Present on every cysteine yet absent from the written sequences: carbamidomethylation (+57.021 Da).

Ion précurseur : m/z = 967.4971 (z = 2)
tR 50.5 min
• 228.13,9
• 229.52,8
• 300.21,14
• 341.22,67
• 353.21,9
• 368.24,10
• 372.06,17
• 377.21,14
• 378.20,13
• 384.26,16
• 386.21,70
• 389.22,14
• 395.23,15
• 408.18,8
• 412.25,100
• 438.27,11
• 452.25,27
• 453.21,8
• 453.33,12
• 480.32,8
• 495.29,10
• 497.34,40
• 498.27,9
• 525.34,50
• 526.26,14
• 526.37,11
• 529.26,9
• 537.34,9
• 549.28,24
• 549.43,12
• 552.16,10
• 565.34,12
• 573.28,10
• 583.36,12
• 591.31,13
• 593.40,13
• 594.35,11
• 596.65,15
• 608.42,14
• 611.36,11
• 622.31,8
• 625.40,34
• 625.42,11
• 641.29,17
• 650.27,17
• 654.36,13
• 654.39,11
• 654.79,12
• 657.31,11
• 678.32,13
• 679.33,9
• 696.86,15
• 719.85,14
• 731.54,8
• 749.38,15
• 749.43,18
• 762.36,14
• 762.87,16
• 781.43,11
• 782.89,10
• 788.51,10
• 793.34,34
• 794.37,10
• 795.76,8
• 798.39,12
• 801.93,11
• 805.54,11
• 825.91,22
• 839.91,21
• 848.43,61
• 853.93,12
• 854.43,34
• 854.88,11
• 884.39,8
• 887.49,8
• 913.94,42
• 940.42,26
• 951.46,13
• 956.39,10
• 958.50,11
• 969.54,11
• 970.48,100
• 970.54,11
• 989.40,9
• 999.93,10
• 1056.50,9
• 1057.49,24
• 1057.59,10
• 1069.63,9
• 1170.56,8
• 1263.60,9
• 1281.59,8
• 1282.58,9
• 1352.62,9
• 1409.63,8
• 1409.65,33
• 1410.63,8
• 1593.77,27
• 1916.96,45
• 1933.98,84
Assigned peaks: 386.21 y(3) | 549.28 y(4) | 678.32 y(5) | 793.34 y(6) | 940.42 y(7) | 1281.59 y(10) | 641.29 y(10)++ | 1352.62 y(11) | 1409.65 y(12) | 1593.77 y(14) | 853.93 y(15)++ | 228.13 b(2) | 341.22 b(3) | 412.25 b(4) | 525.34 b(5) | 1263.60 y(10)-H2O | 395.23 b(4)-NH3 | 565.34 b(6)-NH3 | 749.43 b(8)-H2O | 384.26 a(4) | 497.34 a(5) | 958.50 prec-H2O++ | 1933.98 prec | 1282.58 y(10) iso1
Putative IDs:
* LNLAIGANNLFDEYPNR, probability 99%
Mods: none | Error: +5.3 ppm | Intensity explained: 39% | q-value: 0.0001 | Protein match: TonB-dependent outer membrane receptor (CCNA_01738, A0A0H3C848) | Protein positions: 759-775 | Species: Caulobacter vibrioides | Precursor neutral mass: 1932.980 Da | Residues the ladder does not order: L1-N2, N8-L10, P15-R17

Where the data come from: In terms of species, the sample is from Caulobacter vibrioides NA1000. Conditions of this sample: strain: NA1000; medium: PYE. Digestion enzyme: trypsin. Spectrometer: timsTOF Pro.